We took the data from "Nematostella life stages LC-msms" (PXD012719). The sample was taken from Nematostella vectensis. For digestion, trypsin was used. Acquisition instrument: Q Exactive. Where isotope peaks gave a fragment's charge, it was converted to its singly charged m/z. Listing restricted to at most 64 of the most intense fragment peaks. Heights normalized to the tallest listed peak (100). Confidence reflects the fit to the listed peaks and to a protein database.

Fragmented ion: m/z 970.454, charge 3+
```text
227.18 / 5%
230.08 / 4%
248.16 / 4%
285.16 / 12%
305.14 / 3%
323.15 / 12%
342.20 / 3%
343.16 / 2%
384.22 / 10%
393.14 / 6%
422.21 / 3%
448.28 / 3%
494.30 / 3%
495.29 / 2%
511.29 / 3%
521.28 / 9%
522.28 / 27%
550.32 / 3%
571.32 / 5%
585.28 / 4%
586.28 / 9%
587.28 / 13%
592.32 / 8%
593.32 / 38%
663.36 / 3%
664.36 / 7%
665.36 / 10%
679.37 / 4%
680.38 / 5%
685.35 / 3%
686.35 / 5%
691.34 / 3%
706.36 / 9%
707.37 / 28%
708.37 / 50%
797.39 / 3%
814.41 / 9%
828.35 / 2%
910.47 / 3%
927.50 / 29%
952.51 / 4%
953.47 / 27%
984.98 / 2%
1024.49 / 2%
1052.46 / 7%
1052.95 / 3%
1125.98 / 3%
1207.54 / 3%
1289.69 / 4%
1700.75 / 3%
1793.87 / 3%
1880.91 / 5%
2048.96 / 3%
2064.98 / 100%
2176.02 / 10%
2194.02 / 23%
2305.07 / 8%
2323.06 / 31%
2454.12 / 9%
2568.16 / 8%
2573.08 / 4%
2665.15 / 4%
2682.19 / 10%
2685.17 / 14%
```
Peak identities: 248.16 (y(2)+ +TK) | 448.28 (y(4)+ +TV) | 1289.69 (y(11)+) | 1793.87 (y(16)+) | 1880.91 (y(17)+ +S) | 2064.98 (y(19)+ +PS) | 2194.02 (y(20)+ +E) | 2323.06 (y(21)+ +E) | 2454.12 (y(22)+ +M) | 2568.16 (y(23)+ +N) | 227.18 (b(2)+ +IL) | 342.20 (b(3)+ +D) | 587.28 (b(5)+ +NM) | 1024.49 (y(19)-NH3++) | 2176.02 (y(20)-H2O+) | 2305.07 (y(21)-H2O+) | 2665.15 (y(24)-H2O+) | 828.35 (b(7)-NH3+) | 343.16 (internal LDN)
Proposed sequence: ILDNMEEPSSGC(cam)TADNTDRLIETVTK
Confidence: fairly confident, 90%
Mods: carbamidomethylation on C12; Molecular formula: C118H197N33O48S2; Monoisotopic mass: 2908.3430 Da; Cleavages seen: 11 of 25; Protein match: EF-hand domain-containing protein (NEMVEDRAFT_v1g218456, A7SW87); Location: 134-159; Measured neutral mass: 2908.340 Da; Stretches of unproven order: P8-S9, G11-D15, N16-E22, T23-V24, T25-K26